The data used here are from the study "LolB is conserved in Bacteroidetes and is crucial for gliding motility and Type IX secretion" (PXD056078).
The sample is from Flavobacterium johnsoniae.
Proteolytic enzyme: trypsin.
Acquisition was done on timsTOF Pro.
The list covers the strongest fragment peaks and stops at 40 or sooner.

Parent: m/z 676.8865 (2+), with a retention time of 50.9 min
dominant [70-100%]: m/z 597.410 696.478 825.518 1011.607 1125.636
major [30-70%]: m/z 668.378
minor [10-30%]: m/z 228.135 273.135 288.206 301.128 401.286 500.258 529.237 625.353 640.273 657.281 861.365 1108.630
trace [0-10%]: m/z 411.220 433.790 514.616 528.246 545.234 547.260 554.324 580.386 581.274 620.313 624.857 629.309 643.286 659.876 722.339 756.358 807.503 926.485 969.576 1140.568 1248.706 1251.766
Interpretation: NINWEVPVLIR
Chance of being right: 0.99
Molecular formula: C63H101N17O16; Mass error: -2.0 ppm; Intensity explained: 81%; Bonds covered: 7 of 10; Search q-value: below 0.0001; Precursor neutral mass: 1351.758 Da
Assignments: 288.21: y2, 401.29: y3, 597.41: y5, 696.48: y6, 825.52: y7, 1011.61: y8, 1125.64: y9, 228.14: b2, 528.25: b4, 756.36: b6, 580.39: y5-NH3, 807.50: y7-H2O, 1108.63: y9-NH3, 554.32: y9-H2O 2+, 640.27: b5-NH3, 500.26: a4, 668.38: p-NH3 2+, 273.14: internal-NW-CO, 301.13: internal-NW, 529.24: internal-NWEV